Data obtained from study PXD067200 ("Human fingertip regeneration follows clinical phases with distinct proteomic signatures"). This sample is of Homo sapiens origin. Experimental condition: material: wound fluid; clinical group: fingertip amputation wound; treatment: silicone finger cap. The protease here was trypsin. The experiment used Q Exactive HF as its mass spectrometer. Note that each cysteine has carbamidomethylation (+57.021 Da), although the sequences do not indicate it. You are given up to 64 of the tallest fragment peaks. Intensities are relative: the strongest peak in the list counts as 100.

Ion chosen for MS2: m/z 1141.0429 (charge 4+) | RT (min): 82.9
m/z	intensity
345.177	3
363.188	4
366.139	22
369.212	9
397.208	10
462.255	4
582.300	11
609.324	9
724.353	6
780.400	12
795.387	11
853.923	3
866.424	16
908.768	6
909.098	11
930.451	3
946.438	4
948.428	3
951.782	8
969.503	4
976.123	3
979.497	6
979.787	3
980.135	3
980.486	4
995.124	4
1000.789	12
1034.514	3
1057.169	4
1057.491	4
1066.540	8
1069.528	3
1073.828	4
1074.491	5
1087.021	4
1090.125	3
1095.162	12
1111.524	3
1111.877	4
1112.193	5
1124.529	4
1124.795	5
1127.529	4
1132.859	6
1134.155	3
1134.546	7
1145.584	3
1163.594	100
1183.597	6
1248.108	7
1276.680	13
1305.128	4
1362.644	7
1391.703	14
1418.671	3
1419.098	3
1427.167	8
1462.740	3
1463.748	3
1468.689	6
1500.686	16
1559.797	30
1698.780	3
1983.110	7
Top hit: LKECCEKPLLEK(+43.01)SHCIAEVENDEM(+15.99)PADLPSLAADFVESK (0.15); or (+43.01)-LKECCEKPLLEKSHCIAEVENDEM(+15.99)PADLPSLAADFVESK (0.10)
Positional isomers that this scan does not fully resolve.
Neutral mass: 4560.142 Da
Assigned peaks, taking the likeliest candidate: 363.188 (y3); 462.255 (y4); 609.324 (y5); 724.353 (y6); 795.387 (y7); 866.424 (y8); 1066.540 (y10); 1163.594 (y11); 582.300 (y11²⁺); 1276.680 (y12); 1391.703 (y13); 1462.740 (y14); 1559.797 (y15); 780.400 (y15²⁺); 853.923 (y16²⁺); 948.428 (b7); 345.177 (y3-H2O); 1145.584 (y11-H2O); 369.212 (internal-PSLA); 397.208 (internal-PADL); 1463.748 (y14 13C)